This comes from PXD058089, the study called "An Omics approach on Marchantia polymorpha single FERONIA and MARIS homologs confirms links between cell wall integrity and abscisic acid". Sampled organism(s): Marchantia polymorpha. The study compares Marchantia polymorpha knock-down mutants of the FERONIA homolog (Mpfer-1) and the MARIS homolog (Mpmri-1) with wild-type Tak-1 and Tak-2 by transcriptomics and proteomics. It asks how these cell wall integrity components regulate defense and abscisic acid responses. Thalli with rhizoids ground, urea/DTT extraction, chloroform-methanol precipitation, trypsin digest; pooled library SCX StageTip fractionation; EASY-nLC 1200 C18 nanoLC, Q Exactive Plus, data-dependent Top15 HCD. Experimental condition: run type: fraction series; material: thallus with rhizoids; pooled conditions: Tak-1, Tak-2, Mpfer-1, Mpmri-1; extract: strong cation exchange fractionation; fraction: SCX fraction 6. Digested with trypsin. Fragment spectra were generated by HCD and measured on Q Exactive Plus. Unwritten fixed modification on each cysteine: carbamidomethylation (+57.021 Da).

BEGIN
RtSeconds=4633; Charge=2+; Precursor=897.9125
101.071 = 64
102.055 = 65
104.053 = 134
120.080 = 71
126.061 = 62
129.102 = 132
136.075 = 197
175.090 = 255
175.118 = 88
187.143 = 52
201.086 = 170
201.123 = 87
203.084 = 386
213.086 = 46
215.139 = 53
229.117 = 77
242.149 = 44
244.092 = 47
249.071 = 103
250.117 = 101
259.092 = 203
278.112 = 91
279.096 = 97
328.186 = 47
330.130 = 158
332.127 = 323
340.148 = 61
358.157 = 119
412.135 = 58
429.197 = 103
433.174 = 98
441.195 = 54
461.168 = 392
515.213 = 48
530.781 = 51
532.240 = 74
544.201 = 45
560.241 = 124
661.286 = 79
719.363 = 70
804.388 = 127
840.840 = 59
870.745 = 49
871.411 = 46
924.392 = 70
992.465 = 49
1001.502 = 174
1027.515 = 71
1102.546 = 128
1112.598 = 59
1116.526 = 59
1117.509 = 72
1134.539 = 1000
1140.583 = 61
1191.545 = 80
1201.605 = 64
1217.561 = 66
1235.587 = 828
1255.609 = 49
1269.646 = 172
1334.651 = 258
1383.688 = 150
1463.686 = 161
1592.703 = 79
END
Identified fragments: 249.071: y2 | 412.135: y3 | 924.392: y7 | 1134.539: y9 | 1235.587: y10 | 1334.651: y11 | 1463.686: y12 | 203.084: b2 | 332.127: b3 | 461.168: b4 | 560.241: b5 | 661.286: b6 | 871.411: b8 | 1027.515: b9 | 1269.646: b11 | 1383.688: b12 | 1116.526: y9-H2O | 1117.509: y9-NH3 | 1217.561: y10-H2O | 175.090: a2 | 433.174: a4 | 532.240: a5 | 201.086: AE internal | 201.123: VT internal | 229.117: EV internal | 244.092: EN internal | 250.117: NY-CO internal | 259.092: EE internal | 278.112: NY internal | 279.096: YD internal | 330.130: AEE internal | 340.148: EEV-H2O internal | 358.157: EEV internal | 429.197: AEEV internal | 102.055: Imm-E | 104.053: Imm-M | 136.075: Imm-Y
Possible identities: {"MAEEVTPLRIENYDD": "very high"}
Mods: none | Elemental formula: C76H119N19O29S | Calculated mass: 1793.8142 Da | Matched intensity: 77% | Bonds covered: 10 of 14 | Neutral mass: 1793.810 Da | Order not shown by the fragments: M1-A2, P7-L8, I10-E11